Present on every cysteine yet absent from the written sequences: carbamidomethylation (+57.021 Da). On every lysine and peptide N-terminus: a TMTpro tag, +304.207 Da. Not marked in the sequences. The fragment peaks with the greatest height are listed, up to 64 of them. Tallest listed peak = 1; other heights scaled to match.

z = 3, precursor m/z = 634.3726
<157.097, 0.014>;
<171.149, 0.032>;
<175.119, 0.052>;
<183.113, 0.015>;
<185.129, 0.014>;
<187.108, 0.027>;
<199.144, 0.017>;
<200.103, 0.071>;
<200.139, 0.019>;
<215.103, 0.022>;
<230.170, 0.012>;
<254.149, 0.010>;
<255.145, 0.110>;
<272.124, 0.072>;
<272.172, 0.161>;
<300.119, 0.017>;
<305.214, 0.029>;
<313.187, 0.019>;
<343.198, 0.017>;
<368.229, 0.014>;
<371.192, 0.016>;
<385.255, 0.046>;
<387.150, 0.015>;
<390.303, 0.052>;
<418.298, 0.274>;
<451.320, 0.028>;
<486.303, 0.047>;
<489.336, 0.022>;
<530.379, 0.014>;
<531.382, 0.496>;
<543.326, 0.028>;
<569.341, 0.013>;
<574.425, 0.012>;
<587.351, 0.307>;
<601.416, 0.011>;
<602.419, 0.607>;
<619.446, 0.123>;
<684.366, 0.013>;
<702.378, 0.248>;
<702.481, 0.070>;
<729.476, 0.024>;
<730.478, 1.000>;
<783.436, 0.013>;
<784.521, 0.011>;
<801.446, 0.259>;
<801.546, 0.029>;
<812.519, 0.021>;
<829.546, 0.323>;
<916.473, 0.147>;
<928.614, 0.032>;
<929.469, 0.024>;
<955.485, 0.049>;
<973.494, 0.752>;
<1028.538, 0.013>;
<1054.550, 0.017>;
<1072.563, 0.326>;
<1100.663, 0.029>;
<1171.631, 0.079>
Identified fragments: b4+ = 730.48; y9+ = 973.49; b3+ = 602.42; b2+ = 531.38; y10+ = 1072.56; b5+ = 829.55; y5+ = 587.35; b1+ = 418.30; y7+ = 801.45; y6+ = 702.38; y2+ = 272.17; y8+ = 916.47; y2-NH3+ = 255.15; y11+ = 1171.63; internal-VGD = 272.12; internal-AQ = 200.10; a4+ = 702.48; a1+ = 390.30; y1+ = 175.12; y9-H2O+ = 955.49; y4+ = 486.30; y3+ = 385.26; b6+ = 928.61; internal-VV-CO = 171.15; cleaved tag = 305.21; a5+ = 801.55; b8+ = 1100.66; internal-DV-CO = 187.11; internal-DV = 215.10; b5-NH3+ = 812.52; internal-LAQ = 313.19; y10-H2O+ = 1054.55; internal-VV = 199.14; internal-VVGD = 371.19; internal-GDVD = 387.15; y3-NH3+ = 368.23; internal-LA = 185.13; internal-VG = 157.10; y6-H2O+ = 684.37; y7-H2O+ = 783.44; y5-H2O+ = 569.34; a3+ = 574.43
Sequence: ILAQVVGDVDTTLPR (0.99)
Modifications: only the fixed ones; Error: +0.3 ppm; Explained intensity: 94%; Bonds covered: 14 of 14; Protein match: 116 kDa U5 small nuclear ribonucleoprotein component (EFTUD2, A0A9F2N6V5); Protein positions: 380-394; Protein's organism: Python bivittatus

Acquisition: The sample under study is from Python bivittatus. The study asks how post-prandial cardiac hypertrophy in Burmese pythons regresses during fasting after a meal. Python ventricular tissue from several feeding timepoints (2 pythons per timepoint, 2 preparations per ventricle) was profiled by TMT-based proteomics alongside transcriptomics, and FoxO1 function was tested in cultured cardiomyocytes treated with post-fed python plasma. Experimental condition: material: heart ventricle tissue; mixed: pooled feeding timepoints (TMT multiplex). Digestion of the proteins employed trypsin. What were the spectra measured on? Q Exactive HF-X. Charge deconvolution was applied to those fragments whose charge was readable.